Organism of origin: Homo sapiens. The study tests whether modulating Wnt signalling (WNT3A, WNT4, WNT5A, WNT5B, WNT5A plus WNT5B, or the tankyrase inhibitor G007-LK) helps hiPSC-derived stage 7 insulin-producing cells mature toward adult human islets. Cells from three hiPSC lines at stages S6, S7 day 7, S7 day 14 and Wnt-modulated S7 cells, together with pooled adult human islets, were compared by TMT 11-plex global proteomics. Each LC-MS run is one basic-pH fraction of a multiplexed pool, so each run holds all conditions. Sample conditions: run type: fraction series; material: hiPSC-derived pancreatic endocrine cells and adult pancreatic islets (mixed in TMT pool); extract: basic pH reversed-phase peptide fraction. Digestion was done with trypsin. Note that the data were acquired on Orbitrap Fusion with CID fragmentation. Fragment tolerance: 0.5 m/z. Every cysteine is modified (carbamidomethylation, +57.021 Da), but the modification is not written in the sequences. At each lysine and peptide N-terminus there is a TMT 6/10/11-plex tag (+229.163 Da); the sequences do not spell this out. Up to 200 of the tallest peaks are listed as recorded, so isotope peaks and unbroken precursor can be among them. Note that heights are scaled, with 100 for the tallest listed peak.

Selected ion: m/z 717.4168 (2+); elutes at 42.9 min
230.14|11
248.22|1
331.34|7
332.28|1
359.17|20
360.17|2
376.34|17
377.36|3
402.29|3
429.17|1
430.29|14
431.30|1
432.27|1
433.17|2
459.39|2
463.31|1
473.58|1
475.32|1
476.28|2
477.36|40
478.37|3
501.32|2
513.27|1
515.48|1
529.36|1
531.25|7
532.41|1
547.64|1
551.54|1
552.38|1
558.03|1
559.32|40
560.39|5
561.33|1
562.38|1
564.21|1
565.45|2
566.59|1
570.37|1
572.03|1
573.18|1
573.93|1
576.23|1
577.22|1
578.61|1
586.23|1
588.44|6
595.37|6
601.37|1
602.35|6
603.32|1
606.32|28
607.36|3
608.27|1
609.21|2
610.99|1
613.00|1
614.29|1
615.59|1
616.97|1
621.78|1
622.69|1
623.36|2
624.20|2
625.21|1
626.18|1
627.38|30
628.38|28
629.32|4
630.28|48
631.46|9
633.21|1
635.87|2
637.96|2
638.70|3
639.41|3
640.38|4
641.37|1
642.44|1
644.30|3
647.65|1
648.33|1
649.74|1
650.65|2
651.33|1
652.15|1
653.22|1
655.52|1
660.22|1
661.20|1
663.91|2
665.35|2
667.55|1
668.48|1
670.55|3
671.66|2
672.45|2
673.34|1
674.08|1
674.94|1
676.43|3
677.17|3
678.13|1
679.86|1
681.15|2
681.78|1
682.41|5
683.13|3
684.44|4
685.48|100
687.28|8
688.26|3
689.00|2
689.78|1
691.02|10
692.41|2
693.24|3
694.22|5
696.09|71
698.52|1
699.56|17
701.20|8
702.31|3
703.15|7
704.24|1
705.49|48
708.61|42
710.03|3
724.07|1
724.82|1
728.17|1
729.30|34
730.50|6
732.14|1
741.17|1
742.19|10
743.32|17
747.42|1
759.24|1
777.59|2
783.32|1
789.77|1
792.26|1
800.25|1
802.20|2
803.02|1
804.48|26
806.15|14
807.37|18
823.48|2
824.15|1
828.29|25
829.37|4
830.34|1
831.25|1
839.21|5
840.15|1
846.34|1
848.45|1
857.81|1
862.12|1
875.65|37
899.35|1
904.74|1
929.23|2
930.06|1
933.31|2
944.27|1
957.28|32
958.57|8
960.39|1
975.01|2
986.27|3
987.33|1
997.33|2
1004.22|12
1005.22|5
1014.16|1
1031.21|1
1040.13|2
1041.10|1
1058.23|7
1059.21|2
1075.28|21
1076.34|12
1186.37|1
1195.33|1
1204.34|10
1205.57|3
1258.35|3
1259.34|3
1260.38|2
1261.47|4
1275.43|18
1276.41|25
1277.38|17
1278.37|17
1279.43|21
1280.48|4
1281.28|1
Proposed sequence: EAEAVVETK - 99%
Mods: only the fixed ones; Molecular formula: C57[13C]8H110N12[15N]2O21; Calculated mass: 1432.8179 Da; Bond coverage: 8 of 8; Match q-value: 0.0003; Measured neutral mass: 1432.819 Da
Annotated peaks: 376.34: y1; 477.36: y2; 606.32: y3; 705.49: y4; 804.48: y5; 875.65: y6; 359.17: b1; 430.29: b2; 559.32: b3; 630.28: b4; 729.30: b5; 828.29: b6; 957.28: b7; 402.29: a2; 531.25: a3; 708.61: p-H2O²⁺; 360.17: b1 M+1; 377.36: y1 M+1; 431.30: b2 M+1; 478.37: y2 M+1; 560.39: b3 M+1; 607.36: y3 M+1; 631.46: b4 M+1; 829.37: b6 M+1